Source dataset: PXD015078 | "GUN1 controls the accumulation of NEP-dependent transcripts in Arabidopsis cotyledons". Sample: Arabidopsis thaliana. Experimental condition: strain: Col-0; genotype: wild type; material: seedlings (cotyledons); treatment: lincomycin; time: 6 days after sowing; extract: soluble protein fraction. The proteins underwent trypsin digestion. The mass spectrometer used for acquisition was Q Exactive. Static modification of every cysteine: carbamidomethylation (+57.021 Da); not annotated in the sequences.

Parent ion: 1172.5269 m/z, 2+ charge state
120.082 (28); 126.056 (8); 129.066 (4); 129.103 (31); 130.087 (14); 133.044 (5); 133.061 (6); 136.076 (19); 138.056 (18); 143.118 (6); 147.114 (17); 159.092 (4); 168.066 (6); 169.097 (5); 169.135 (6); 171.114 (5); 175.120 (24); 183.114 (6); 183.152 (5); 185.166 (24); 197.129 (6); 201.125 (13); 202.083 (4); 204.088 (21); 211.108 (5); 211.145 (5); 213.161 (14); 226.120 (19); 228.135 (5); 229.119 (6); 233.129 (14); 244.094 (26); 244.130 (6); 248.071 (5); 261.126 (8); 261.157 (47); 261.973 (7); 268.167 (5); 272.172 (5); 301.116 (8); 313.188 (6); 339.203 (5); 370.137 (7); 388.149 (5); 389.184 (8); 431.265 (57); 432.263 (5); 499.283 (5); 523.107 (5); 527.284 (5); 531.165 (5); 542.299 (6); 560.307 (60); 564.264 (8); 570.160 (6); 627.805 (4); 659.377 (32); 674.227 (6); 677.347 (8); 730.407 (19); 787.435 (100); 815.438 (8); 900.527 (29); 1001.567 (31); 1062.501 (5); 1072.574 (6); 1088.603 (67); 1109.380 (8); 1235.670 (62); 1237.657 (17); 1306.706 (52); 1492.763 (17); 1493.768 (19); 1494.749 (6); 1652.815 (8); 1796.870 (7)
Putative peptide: DQGSCGSCWAFSTIGAVEGINK [0.99]
Mods: only the fixed ones
Error: +5.7 ppm
Matched intensity: 67%
Cleavages seen: 17 of 21
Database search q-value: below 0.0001
Observed mass: 2343.039 Da
Residues the ladder does not order: D1-Q2, G6-S7, C8-W9, G19-I20
Peaks accounted for:
m/z 147.11: y1
m/z 261.16: y2
m/z 431.27: y4
m/z 560.31: y5
m/z 659.38: y6
m/z 730.41: y7
m/z 787.44: y8
m/z 900.53: y9
m/z 1001.57: y10
m/z 1088.60: y11
m/z 1235.67: y12
m/z 1306.71: y13
m/z 1652.82: y15
m/z 1796.87: y17
m/z 244.09: b2
m/z 301.12: b3
m/z 388.15: b4
m/z 1109.38: b10
m/z 129.10: y1-18
m/z 130.09: y1-17
m/z 244.13: y2-17
m/z 542.30: y5-18
m/z 370.14: b4-18
m/z 674.23: b7-18
m/z 129.07: int GA
m/z 143.12: int IG-28
m/z 171.11: int IG
m/z 201.13: int VE-28
m/z 211.11: int VE-18
m/z 228.14: int IN
m/z 229.12: int VE
m/z 248.07: int SC
m/z 120.08: Imm-F
m/z 133.04: Imm-C(cam)
m/z 159.09: Imm-W